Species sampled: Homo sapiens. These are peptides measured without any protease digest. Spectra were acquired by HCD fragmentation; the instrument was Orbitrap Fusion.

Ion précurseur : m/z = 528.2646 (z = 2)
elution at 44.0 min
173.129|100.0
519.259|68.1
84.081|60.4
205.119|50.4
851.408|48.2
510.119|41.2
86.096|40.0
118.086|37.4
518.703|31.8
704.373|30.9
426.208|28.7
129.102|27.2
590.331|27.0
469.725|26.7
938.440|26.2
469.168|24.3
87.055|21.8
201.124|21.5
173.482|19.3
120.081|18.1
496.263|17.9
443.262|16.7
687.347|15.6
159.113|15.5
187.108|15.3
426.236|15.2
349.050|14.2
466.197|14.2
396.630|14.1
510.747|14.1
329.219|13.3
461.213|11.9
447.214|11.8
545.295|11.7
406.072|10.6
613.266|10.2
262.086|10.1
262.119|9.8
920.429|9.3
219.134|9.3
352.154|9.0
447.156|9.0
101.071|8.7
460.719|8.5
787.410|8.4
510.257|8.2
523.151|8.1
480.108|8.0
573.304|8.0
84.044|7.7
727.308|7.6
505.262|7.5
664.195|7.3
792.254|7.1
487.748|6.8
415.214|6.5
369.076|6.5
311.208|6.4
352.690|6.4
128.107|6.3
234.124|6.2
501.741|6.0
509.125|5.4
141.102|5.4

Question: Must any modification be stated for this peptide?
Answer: Yes, list oxidation on M7.

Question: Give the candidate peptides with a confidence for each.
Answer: KSLNFNM[+15.9949]SV
Confidence: 99%

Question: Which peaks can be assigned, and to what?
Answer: [(84.081, "immonium K-NH3"), (86.096, "immonium L/I"), (87.055, "immonium N"), (118.086, "y1"), (120.081, "immonium F"), (173.129, "internal SL-CO"), (187.108, "y2-H2O"), (201.124, "internal SL"), (205.119, "y2"), (234.124, "internal NF-CO"), (262.086, "internal NM[+15.9949]"), (262.119, "internal NF"), (311.208, "b3-H2O"), (329.219, "b3"), (352.154, "y3"), (352.690, "b6++"), (426.208, "b7++"), (426.236, "b4-NH3"), (443.262, "b4"), (460.719, "b8-H2O++"), (461.213, "b8-NH3++"), (466.197, "y4"), (469.725, "b8++"), (496.263, "prec-CH4SO++"), (519.259, "prec-H2O++"), (573.304, "b5-NH3"), (590.331, "b5"), (613.266, "y5"), (687.347, "b6-NH3"), (704.373, "b6"), (727.308, "y6"), (787.410, "b7-CH4SO"), (851.408, "b7"), (920.429, "b8-H2O"), (938.440, "b8")]